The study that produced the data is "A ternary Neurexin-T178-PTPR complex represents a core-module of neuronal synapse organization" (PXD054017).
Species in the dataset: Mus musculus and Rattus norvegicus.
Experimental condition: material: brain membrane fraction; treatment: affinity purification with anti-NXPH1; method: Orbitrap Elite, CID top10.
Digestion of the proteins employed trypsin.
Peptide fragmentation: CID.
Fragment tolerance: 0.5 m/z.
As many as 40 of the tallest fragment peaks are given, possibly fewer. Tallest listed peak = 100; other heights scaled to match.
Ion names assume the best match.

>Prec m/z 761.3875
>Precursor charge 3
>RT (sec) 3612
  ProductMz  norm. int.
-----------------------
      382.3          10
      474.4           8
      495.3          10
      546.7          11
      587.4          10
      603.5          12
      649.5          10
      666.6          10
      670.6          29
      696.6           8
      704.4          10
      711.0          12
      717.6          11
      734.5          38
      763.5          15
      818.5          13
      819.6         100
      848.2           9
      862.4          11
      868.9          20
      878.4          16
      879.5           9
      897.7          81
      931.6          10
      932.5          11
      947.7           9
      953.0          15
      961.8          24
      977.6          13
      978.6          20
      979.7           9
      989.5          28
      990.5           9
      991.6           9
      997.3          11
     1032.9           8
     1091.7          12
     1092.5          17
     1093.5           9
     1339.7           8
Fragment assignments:
* 666.6 = y6
* 763.5 = y7 +P
* 382.3 = y7(2+)
* 989.5 = y9 +PE
* 1339.7 = y13
* 670.6 = y13(2+)
* 734.5 = y14(2+) +K
* 819.6 = y16(2+) +GL
* 897.7 = y18(2+) +GV
* 961.8 = y19(2+) +Q
* 997.3 = y20(2+) +A
* 649.5 = y6-17
* 990.5 = y9+i
Interpretation: MGTAQGVGLKPGPVPEPGAEPHR
Est. probability: 0.90
Elemental formula: C99H160N30O30S | Share of listed intensity explained: 54% | Bond coverage: 9 of 22 | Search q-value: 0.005 | Organism: Mus musculus | Precursor neutral mass: 2281.141 Da | Peptide ends: one end was not made by the enzyme | Order taken from the database: M1-T3, G6-V7, G8-L9, P11-V14, P15-E16, G18-R23